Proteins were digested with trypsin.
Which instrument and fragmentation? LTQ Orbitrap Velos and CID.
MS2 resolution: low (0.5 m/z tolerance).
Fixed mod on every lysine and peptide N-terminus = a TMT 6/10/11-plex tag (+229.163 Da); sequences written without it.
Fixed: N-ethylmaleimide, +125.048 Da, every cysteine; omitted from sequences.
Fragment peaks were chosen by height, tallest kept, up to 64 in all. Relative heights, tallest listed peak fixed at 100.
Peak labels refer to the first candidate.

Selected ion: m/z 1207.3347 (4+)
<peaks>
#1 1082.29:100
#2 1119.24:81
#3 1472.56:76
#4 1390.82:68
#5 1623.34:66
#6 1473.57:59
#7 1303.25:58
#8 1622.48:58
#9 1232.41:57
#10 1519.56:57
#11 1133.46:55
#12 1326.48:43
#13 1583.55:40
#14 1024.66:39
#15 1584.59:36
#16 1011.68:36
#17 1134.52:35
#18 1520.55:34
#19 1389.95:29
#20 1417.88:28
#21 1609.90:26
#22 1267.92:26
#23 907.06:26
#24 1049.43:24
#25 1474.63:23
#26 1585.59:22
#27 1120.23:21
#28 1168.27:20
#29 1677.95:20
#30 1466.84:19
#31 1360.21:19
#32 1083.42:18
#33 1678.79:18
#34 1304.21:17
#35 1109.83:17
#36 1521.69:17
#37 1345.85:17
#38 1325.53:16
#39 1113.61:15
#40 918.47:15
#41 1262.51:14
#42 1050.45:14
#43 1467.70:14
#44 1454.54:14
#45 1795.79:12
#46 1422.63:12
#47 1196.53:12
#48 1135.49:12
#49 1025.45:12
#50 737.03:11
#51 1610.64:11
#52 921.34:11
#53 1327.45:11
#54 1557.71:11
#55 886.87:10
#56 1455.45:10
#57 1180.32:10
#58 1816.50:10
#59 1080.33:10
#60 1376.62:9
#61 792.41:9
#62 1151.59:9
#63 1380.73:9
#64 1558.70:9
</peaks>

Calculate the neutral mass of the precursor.
4825.310 Da. Working: subtract the proton mass 1.00728 from the m/z, then multiply by 4.

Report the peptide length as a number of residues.
Peptide length = 36 residues.

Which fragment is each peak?
792.41 y6, 921.34 y7, 1133.46 y9, 1262.51 y10, 1472.56 y12, 737.03 y12(2+), 1024.66 y16(2+), 1267.92 y18(2+), 1303.25 y19(2+), 907.06 y20(3+), 1466.84 y22(2+), 1622.48 y25(2+), 918.47 b6, 1049.43 b7, 1196.53 b8, 1454.54 b10, 1583.55 b11, 1795.79 b13, 1345.85 b30(3+), 1325.53 b9 or b19(2+), 1677.95 b24(2+) or y26-H2O(2+), 1050.45 b7 13C, 1134.52 y9 13C, 1455.45 b10 13C, 1473.57 y12 13C, 1584.59 b11 13C

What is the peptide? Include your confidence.
NMIENSMFEEEPDVVDLAKEPCLHPLEPDEVEYEPR
Confidence: high

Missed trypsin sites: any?
Number missed: 1, directly after K19.